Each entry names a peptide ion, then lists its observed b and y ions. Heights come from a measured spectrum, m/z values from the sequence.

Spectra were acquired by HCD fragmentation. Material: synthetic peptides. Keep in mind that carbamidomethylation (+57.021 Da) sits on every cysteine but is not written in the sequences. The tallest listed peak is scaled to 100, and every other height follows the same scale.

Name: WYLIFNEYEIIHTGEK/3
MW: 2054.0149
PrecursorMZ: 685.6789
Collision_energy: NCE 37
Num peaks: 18
147.11 18 y1
333.18 23 y3
350.15 67 b2
434.22 59 y4
463.23 23 b3
571.28 100 y5
576.32 4 b4
609.80 3 y10++
666.83 3 y11++
684.37 71 y6
740.36 5 y12++
797.45 46 y7
926.49 57 y8
1089.56 48 y9
1218.60 17 y10
1332.64 20 y11
1479.71 20 y12
1592.80 3 y13

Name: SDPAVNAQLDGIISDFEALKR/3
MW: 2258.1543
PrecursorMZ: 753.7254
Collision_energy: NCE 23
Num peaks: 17
203.07 11 b2
300.12 7 b3
371.16 26 b4
470.22 33 b5
539.80 4 y9++
584.27 4 b6
655.30 4 b7
682.36 7 y12++
738.91 11 y13++
802.94 19 y14++
838.45 22 y15++
895.48 100 y16++
945.01 41 y17++
965.51 7 y8
980.53 19 y18++
1029.05 37 y19++
1078.59 7 y9

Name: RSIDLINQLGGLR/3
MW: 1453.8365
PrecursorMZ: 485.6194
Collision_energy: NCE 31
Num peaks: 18
175.12 8 y1
288.20 1 y2
293.17 2 b5++
345.22 6 y3
349.71 2 b6++
357.22 2 b3
379.22 1 y7++
402.25 98 y4
406.73 2 b7++
470.76 5 b8++
472.25 60 b4
515.33 41 y5
585.34 100 b5
643.39 17 y6
698.42 37 b6
757.43 33 y7
812.46 13 b7
940.52 13 b8

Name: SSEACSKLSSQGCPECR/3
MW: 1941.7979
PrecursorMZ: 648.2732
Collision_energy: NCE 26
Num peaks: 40
175.07 20 b2
175.12 2 y1
281.13 19 y4++
304.11 16 b3
335.15 7 y2
361.14 8 y5++
375.15 16 b4
389.65 2 y6++
432.20 1 b8++
453.68 5 y7++
464.19 1 y3
475.72 3 b9++
497.20 6 y8++
519.23 2 b10++
535.18 5 b5
540.71 4 y9++
561.24 100 y4
583.26 6 b11++
597.26 3 y10++
611.77 6 b12++
661.30 9 y11++
691.79 5 b13++
704.82 32 y12++
721.28 14 y5
750.31 4 b7
778.30 52 y6
784.83 72 y13++
820.35 81 y14++
863.39 10 b8
884.87 45 y15++
906.36 8 y7
928.39 3 y16++
950.42 10 b9
993.39 6 y8
1037.46 5 b10
1080.42 7 y9
1165.52 3 b11
1193.50 3 y10
1222.54 4 b12
1382.57 1 b13

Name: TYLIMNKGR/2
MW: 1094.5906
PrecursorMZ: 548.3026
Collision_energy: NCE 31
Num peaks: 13
175.12 14 y1
232.14 5 y2
265.12 100 b2
303.16 3 y5++
359.71 19 y6++
378.20 49 b3
416.25 68 y7++
474.28 27 y4
491.29 8 b4
497.78 22 y8++
605.32 89 y5
718.40 86 y6
831.49 97 y7

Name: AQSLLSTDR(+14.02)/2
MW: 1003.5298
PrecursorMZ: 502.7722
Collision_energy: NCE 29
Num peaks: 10
189.13 13 y1
200.10 40 b2
287.14 13 b3
304.16 2 y2
400.22 3 b4
405.21 6 y3
492.24 39 y4
605.33 43 y5
718.41 22 y6
805.44 100 y7

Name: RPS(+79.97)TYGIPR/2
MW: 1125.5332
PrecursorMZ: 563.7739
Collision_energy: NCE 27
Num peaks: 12
175.12 7 y1
254.16 100 b2
272.17 22 y2
385.26 3 y3
442.28 5 y4
605.34 5 y5
685.27 2 b5
706.39 18 y6
742.29 3 b6
855.38 17 b7
873.39 54 y7
970.44 3 y8